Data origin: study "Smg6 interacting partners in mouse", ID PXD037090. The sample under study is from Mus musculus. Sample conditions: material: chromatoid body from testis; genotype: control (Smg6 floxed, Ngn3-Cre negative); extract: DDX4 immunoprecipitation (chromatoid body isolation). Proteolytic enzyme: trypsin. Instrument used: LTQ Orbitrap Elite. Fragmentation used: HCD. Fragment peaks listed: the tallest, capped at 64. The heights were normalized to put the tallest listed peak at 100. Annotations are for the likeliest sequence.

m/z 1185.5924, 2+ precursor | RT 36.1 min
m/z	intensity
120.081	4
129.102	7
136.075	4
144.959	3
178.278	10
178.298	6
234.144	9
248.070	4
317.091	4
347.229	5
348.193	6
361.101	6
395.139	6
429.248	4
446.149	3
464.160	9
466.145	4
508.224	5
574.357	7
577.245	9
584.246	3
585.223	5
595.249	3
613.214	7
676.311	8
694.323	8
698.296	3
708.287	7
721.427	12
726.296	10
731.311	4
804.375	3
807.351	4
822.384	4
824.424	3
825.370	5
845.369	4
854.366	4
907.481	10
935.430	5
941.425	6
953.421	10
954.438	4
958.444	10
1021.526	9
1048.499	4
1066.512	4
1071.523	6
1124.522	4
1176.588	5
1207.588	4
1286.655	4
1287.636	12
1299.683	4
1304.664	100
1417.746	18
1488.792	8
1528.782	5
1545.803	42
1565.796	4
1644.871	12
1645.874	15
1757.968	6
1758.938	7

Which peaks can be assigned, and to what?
{"234.144": "y2", "347.229": "y3", "574.357": "y5", "721.427": "y6", "907.481": "y8", "1021.526": "y9", "1207.588": "y10", "1304.664": "y11", "1417.746": "y12", "1488.792": "y13", "1545.803": "y14", "1644.871": "y15", "1757.968": "y16", "466.145": "b4", "613.214": "b5", "726.296": "b6", "825.370": "b7", "953.421": "b9", "1066.512": "b10", "129.102": "y1-H2O", "1286.655": "y11-H2O", "1287.636": "y11-NH3", "1528.782": "y14-NH3", "361.101": "b3-H2O", "708.287": "b6-H2O", "807.351": "b7-H2O", "1048.499": "b10-H2O", "698.296": "a6", "1176.588": "parent-H2O++", "248.070": "int(SC[+57.0215])", "348.193": "int(SFL)", "395.139": "int(C[+57.0215]SF)", "508.224": "int(C[+57.0215]SFL)", "584.246": "int(PWNGE)", "731.311": "int(PWNGEF)", "120.081": "F immonium", "1645.874": "y15 isotope"}

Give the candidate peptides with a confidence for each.
1. MSC[+57.0215]SFLVGALPWNGEFNLLSK	0.90